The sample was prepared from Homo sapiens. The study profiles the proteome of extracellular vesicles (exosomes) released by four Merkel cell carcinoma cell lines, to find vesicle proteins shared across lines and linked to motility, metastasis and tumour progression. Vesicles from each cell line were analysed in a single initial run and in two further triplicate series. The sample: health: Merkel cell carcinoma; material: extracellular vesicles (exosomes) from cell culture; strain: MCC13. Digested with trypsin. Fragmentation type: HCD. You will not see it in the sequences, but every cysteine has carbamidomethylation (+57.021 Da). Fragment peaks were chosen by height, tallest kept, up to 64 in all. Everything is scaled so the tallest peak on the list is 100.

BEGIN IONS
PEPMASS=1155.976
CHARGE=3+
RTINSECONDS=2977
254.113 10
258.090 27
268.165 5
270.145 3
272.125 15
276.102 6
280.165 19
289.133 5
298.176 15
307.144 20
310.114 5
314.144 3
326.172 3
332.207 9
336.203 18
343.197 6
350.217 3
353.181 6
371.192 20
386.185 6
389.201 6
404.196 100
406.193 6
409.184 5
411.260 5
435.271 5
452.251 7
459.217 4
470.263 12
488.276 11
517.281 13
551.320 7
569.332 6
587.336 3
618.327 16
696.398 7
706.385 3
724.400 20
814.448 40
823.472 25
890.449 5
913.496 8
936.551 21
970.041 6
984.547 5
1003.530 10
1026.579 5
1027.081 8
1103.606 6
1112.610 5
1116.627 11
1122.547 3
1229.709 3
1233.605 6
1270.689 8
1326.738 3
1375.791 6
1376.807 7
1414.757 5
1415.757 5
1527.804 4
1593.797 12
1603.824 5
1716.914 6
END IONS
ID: TTSVVVHVLPTIQHGQQILSTIEGIPVTLPCK
Assignment confidence: almost certain, 99%
Competing matches: none in contention
Mods: only the fixed ones
Molecular formula: C155H261N41O46S
Theoretical neutral mass: 3464.9065 Da
Species: Homo sapiens
Order taken from the database: T1-V4, P10-Q13, H14-Q17, S20-E23, G24-I25, P26-V27, C31-K32
Marked peaks: 258.090 [int(PC)], 268.165 [int(GIP)], 272.125 [b3-H2O], 280.165 [int(PVT-H2O)], 289.133 [y2-H2O], 298.176 [int(PVT)], 307.144 [y2], 314.144 [int(GQQ)], 336.203 [int(VVH)], 343.197 [int(TIQ)], 350.217 [int(HVL)], 371.192 [b4-H2O], 386.185 [y3-H2O], 389.201 [b4], 404.196 [y3], 411.260 [int(VLPT)], 435.271 [int(VVVH)], 470.263 [b5-H2O], 488.276 [b5], 517.281 [y4], 569.332 [b6-H2O], 587.336 [b6], 618.327 [y5], 706.385 [b7-H2O], 724.400 [b7], 814.448 [y7], 823.472 [b8], 913.496 [b17(2+)], 936.551 [b9], 970.041 [b18(2+)], 984.547 [y9], 1026.579 [b19(2+)], 1027.081 [b19(2+) M+1], 1116.627 [b11-H2O], 1229.709 [b12-H2O], 1326.738 [b25(2+)], 1375.791 [b13], 1414.757 [y13], 1415.757 [y13 M+1]